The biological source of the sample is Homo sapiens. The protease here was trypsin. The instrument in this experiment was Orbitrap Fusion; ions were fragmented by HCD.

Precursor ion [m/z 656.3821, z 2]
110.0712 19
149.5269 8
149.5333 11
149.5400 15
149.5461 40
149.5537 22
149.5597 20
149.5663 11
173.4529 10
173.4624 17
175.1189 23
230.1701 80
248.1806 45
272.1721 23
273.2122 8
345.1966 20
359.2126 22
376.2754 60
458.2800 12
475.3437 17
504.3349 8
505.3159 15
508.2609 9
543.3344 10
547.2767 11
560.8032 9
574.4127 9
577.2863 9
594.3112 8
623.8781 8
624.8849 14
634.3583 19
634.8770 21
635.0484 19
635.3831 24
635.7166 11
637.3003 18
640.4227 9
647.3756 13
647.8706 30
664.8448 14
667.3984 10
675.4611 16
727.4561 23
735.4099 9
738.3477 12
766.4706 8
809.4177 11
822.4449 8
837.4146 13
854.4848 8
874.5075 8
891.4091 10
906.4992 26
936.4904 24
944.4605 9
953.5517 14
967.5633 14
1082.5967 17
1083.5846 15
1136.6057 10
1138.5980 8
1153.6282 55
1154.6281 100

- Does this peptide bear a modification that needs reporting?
  Yes, the peptide has a TMT 6/10/11-plex tag on the N-terminus and a TMT 6/10/11-plex tag on K7.

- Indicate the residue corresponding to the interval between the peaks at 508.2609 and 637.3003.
  The separation is 129.0394, consistent with glutamate (E) at residue mass 129.0426.

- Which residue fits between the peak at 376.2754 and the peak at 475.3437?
  Spacing 99.0683 -> valine (V), residue mass 99.0684.

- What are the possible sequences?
  [+229.1629]-DYETVVK[+229.1629] (0.99)

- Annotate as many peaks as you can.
  whole tag	230.1701
y1	376.2754
p-NH3++	647.8706
b6	936.4904
b1	345.1966
b3	637.3003
y2	475.3437
y4	675.4611
y6	967.5633
p-H2O++	647.3756
b5	837.4146
b4	738.3477
a5	809.4177
y3	574.4127
b2	508.2609

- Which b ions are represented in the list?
  b1, b2, b3, b4, b5 and b6.

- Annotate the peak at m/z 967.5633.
  m/z 967.5633 is due to y6, that is, the last 6 residues (YETVVK), charge 1+.